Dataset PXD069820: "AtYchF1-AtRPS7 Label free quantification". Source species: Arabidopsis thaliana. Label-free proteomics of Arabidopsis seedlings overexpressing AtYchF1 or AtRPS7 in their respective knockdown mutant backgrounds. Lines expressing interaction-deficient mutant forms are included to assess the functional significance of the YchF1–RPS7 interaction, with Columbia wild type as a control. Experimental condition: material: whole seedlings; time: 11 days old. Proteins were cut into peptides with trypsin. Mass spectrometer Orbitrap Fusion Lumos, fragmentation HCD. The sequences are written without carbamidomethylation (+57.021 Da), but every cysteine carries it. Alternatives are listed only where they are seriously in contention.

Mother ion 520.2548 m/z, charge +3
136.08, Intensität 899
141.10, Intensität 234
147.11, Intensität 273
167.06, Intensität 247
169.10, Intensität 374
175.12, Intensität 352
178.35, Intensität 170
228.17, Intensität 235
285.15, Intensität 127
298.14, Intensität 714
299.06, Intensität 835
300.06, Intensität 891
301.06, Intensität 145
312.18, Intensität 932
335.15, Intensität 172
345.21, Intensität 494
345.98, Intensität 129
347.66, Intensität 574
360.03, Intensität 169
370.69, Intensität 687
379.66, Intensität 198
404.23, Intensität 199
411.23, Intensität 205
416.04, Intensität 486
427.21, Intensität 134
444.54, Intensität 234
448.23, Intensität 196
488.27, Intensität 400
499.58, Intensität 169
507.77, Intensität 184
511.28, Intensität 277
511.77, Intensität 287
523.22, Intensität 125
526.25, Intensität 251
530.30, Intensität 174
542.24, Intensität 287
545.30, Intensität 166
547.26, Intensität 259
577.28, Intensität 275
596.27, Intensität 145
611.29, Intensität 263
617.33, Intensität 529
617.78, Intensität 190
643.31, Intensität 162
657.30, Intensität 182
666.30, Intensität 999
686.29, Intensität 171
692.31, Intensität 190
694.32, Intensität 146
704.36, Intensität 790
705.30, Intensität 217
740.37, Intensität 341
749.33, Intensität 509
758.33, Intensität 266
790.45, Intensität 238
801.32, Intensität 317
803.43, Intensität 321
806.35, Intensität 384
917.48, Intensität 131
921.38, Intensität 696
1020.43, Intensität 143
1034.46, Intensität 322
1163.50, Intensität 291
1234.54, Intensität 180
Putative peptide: VKPAEIDTYDDHR, probability 99%
Modifications: none
Error: +0.2 ppm
Intensity explained: 36%
Neutral mass: 1557.743 Da
Order taken from the database: V1-K2
Ion assignments:
175.12,y(1)+
312.18,y(2)+
427.21,y(3)+
542.24,y(4)+
705.30,y(5)+
806.35,y(6)+
921.38,y(7)+
1034.46,y(8)+
1163.50,y(9)+
1234.54,y(10)+
617.78,y(10)++
666.30,y(11)++
444.54,y(11)+++
228.17,b(2)+
657.30,y(11)-H2O++
298.14,int PAE
411.23,int PAEI
526.25,int PAEID
136.08,Imm-Y
Probably co-isolated: FKDGYM(+15.99)VSSGQPTK [z=3] - y(1)+ 147.11, y(3)+ 345.21, y(5)+ 530.30, b(5)+ 611.29, y(6)+ 617.33, y(7)+ 704.36, b(6)+ 758.33, y(8)+ 803.43